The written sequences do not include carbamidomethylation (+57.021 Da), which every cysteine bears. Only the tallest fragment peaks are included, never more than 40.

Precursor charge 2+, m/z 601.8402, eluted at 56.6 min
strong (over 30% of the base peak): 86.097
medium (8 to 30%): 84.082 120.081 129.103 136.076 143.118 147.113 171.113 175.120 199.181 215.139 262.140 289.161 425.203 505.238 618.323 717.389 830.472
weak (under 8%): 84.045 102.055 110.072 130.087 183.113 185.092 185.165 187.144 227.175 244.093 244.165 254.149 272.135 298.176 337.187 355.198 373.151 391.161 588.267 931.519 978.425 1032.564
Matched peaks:
- y1 +R, 175.12
- y2 +N, 289.16
- y4 +SE, 505.24
- y5 +L, 618.32
- y6 +V, 717.39
- y7 +L, 830.47
- y8 +T, 931.52
- y9 +T, 1032.56
- b2 +GL, 171.11
- y2-NH3, 272.14
- b3-H2O, 254.15
- b4-H2O, 355.20
- a2, 143.12
- a3, 244.17
- internal LT-CO, 187.14
- internal LT, 215.14
- internal EN, 244.09
- E-H2O immonium, 84.05
- L/I immonium, 86.10
- E immonium, 102.06
Likeliest peptide: GLTTLVLSENR
Est. probability: 99%
Other possibilities: none
Chemical formula: C51H91N15O18
Calculated monoisotopic mass: 1201.6667 Da
Error: -0.7 ppm
Bonds covered: 8 of 10
Observed mass: 1201.666 Da

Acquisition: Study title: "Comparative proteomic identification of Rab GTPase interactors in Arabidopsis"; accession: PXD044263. Species of origin: Arabidopsis thaliana. Sample conditions: strain: Col-0; material: roots; treatment: naphthyl acetic acid; dose: 5 µM; time: 3 days after treatment (17 days growth); medium: 0.3x Murashige and Skoog, 1% sucrose, liquid; extract: anti-GFP co-immunoprecipitation of crosslinked microsomes. Proteins were cut into peptides with trypsin. Measured on Q Exactive.